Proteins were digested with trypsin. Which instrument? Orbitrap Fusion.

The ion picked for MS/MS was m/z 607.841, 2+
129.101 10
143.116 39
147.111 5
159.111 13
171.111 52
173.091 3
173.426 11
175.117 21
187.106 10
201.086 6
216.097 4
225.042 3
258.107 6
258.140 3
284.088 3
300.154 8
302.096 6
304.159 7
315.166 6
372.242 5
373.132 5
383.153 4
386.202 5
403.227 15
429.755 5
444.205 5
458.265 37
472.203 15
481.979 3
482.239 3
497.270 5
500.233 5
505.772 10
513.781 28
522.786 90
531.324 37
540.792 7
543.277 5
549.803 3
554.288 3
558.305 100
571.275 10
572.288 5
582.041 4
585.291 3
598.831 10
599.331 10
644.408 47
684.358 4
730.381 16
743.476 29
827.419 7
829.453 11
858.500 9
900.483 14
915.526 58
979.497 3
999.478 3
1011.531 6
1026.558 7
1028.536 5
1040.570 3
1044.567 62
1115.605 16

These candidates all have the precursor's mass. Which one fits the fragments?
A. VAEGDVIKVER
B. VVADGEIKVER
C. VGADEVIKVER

Best fit: A

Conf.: high
Ions assigned:
mz,ion
558.31,y10++
522.79,y9++
1044.57,y9
915.53,y8
171.11,b2
644.41,y5
143.12,a2
458.27,y8++
531.32,y4
743.48,y6
513.78,y9-H2O++
175.12,y1
1115.61,y10
472.20,b5
403.23,y3
599.33,precursor-NH3++
598.83,precursor-H2O++
571.28,b6
858.50,y7
300.15,b3
304.16,y2
1026.56,y9-H2O
302.10,int(EGD)
201.09,int(AE)
258.11,int(AEG)
543.28,a6
373.13,int(AEGD)
444.21,a5
386.20,y3-NH3
372.24,y6++
429.76,y7++
684.36,b7
1040.57,b10
173.09,int(AE-CO)
284.09,int(EGD-H2O)
Likely co-fragmented peptide: SVQAVNEQALR/2 at m/z 607.83, with b2 187.11, b3 315.17, y6 730.38, y7 829.45, y8 900.48